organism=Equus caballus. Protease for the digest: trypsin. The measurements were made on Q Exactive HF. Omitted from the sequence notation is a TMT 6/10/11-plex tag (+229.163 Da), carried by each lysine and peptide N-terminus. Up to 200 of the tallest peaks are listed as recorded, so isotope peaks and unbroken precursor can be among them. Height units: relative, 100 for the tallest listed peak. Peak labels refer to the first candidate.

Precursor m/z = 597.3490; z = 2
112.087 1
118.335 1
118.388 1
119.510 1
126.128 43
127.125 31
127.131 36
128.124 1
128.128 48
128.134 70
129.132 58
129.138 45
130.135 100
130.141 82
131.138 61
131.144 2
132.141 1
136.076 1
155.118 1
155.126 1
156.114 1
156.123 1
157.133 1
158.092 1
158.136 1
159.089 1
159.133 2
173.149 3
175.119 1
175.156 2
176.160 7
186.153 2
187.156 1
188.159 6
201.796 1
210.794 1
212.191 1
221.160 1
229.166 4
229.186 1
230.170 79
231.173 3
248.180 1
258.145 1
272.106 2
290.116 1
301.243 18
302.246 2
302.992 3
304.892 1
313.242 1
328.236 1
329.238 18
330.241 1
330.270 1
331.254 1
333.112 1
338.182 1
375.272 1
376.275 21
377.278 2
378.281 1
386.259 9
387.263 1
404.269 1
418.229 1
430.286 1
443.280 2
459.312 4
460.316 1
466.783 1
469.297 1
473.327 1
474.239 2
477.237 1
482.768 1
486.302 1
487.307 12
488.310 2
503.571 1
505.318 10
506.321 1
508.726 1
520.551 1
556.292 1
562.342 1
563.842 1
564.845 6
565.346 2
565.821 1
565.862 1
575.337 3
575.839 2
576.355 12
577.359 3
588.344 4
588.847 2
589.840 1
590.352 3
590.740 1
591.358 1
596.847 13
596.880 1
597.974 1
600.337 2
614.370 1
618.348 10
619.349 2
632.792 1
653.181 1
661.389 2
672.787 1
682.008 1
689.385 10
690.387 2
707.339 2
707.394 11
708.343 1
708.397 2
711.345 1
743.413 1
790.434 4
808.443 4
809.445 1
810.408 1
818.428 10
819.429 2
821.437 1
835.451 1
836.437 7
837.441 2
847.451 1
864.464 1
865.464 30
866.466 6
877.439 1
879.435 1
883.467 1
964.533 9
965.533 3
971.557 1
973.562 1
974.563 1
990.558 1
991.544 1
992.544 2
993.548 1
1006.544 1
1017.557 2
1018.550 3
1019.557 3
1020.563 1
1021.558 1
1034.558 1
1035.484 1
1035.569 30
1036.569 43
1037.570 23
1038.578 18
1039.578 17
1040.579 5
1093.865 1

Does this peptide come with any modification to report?
No.

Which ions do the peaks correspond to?
y1 (376.28), y2 (505.32), y3 (576.36), y4 (707.39), y5 (808.44), y6 (865.46), b1 (329.24), b2 (386.26), b3 (487.31), b4 (618.35), b5 (689.39), b6 (818.43), y5-H2O (790.43), y6-H2O (847.45), b3-H2O (469.30), b4-H2O (600.34), a1 (301.24), a3 (459.31), a4 (590.35), a5 (661.39), precursor-H2O²⁺ (588.34), internal-GTM-H2O (272.11), internal-GTM (290.12), cleaved tag (230.17), tag reporter (126.13), tag reporter (127.13), tag reporter (127.13), tag reporter (128.12), tag reporter (128.13), tag reporter (128.13), tag reporter (129.13), tag reporter (129.14), tag reporter (130.14), tag reporter (130.14), tag reporter (131.14), tag reporter (131.14), tag reporter isotope (132.14), cleaved tag isotope (231.17), a1 isotope (302.25), b1 isotope (330.24), y1 isotope (377.28), y1 2nd isotope (378.28), b2 isotope (387.26), a3 isotope (460.32), b3 isotope (488.31), y2 isotope (506.32), y3 isotope (577.36), precursor-H2O²⁺ isotope (588.85), a4 isotope (591.36), b4 isotope (619.35), b5 isotope (690.39), y4 isotope (708.40), y5 isotope (809.45), b6 isotope (819.43), y6 isotope (866.47)

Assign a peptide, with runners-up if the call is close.
VGTMAEK, 0.99

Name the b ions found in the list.
b1, b2, b3, b4, b5 and b6.